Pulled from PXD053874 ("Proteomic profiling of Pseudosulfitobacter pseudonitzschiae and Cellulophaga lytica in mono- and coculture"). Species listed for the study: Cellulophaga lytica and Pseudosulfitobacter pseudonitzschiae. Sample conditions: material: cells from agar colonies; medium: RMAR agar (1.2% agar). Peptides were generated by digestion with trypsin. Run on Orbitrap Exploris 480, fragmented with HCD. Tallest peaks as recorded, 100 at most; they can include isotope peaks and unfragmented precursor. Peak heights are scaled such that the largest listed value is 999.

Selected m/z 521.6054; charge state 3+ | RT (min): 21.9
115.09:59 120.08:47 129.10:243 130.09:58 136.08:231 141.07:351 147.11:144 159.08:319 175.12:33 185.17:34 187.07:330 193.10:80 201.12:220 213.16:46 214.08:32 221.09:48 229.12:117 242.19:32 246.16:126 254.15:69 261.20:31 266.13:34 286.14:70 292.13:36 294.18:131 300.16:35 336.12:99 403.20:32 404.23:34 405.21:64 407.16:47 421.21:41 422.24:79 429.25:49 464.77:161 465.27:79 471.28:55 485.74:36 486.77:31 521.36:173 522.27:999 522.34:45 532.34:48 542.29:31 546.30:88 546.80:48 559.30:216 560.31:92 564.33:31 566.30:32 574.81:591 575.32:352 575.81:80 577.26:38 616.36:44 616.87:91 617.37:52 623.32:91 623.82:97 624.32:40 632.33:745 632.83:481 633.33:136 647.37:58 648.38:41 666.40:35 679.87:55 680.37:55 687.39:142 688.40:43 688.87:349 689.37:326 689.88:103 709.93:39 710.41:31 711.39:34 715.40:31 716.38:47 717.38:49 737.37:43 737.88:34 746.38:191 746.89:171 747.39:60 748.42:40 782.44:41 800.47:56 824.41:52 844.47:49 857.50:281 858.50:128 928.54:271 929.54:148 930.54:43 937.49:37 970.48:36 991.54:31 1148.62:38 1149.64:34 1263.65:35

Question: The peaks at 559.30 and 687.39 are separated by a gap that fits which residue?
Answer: The residue matching the gap of 128.09 is lysine (K), residue mass 128.09.

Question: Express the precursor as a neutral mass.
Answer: Result 1561.794 Da; calc: (m/z − 1.00728) × 3.

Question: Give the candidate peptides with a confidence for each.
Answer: {"ADLDGYAGLKHQFK": "very strong"}

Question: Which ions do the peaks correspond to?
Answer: 120.08 immonium F; 129.10 y1-18; 130.09 y1-17; 136.08 immonium Y; 147.11 y1; 159.08 a2; 187.07 b2; 193.10 internal-GY-28; 201.12 internal-DL-28; 221.09 internal-GY; 229.12 internal-DL; 242.19 internal-LK; 266.13 internal-HQ; 286.14 internal-LDG; 292.13 internal-GYA; 294.18 y2; 300.16 b3; 336.12 internal-DGY; 404.23 y3-18; 405.21 y3-17; 407.16 internal-DGYA; 422.24 y3; 429.25 y7^2; 464.77 y8^2; 465.27 y8^2 iso1; 546.30 y9^2; 546.80 y9^2 iso1; 559.30 y4; 566.30 y10-17^2; 574.81 y10^2; 575.32 y10^2 iso1; 575.81 y10^2 iso2; 623.32 y11-18^2; 623.82 y11-17^2; 624.32 y11-17^2 iso1; 632.33 y11^2; 632.83 y11^2 iso1; 633.33 y11^2 iso2; 679.87 y12-18^2; 680.37 y12-18^2 iso1; 687.39 y5; 688.40 y5 iso1; 688.87 y12^2; 689.37 y12^2 iso1; 689.88 y12^2 iso2; 737.37 y13-18^2; 737.88 y13-18^2 iso1; 746.38 y13^2; 746.89 y13^2 iso1; 747.39 y13^2 iso2; 800.47 y6; 857.50 y7; 858.50 y7 iso1; 928.54 y8; 929.54 y8 iso1; 930.54 y8 iso2; 1148.62 y10; 1149.64 y10 iso1; 1263.65 y11

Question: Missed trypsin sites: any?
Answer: Uncut after K10; total 1.

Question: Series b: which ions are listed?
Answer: b2 and b3.